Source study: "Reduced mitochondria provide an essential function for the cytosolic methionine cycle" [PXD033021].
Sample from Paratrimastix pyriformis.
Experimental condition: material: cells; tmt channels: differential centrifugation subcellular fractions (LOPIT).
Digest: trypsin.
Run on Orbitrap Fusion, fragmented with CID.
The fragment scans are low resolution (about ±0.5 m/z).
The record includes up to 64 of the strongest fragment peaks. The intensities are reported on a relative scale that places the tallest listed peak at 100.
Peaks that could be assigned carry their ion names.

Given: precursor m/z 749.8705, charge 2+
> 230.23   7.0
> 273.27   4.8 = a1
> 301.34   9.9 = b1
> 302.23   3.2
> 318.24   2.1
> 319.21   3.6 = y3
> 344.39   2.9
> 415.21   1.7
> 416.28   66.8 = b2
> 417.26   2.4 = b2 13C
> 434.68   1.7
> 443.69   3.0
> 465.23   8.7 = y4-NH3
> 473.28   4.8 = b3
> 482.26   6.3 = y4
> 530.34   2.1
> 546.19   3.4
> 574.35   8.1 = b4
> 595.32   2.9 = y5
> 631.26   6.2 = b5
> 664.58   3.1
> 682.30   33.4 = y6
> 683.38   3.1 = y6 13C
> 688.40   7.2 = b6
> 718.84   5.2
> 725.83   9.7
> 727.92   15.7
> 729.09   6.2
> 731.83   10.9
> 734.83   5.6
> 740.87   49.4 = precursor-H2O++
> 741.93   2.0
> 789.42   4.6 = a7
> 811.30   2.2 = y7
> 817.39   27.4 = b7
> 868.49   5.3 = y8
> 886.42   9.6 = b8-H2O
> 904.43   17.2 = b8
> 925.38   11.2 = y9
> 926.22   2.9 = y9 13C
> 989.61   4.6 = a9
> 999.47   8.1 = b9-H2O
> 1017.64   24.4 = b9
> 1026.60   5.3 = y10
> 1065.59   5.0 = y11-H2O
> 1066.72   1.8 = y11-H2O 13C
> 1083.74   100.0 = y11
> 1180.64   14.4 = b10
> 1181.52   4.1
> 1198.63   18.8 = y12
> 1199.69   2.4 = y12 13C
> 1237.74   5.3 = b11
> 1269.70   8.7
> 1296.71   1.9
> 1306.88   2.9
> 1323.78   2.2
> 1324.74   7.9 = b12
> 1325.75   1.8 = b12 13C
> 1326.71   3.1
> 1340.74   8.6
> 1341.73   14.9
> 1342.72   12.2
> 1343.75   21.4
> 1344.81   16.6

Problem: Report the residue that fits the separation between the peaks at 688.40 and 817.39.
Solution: The observed gap, 128.99, agrees with the residue mass of glutamate (E), 129.04.

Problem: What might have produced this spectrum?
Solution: [TMT6plex]-ADGTGGESIYGSR 0.99

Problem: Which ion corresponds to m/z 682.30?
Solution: m/z 682.30 is identified as y6, representing the last 6 residues (SIYGSR), charge 1+.

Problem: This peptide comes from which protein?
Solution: peptidylprolyl isomerase (PAPYR_11920, A0ABQ8U2W1), residues 101 to 113.

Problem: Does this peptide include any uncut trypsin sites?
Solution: Zero.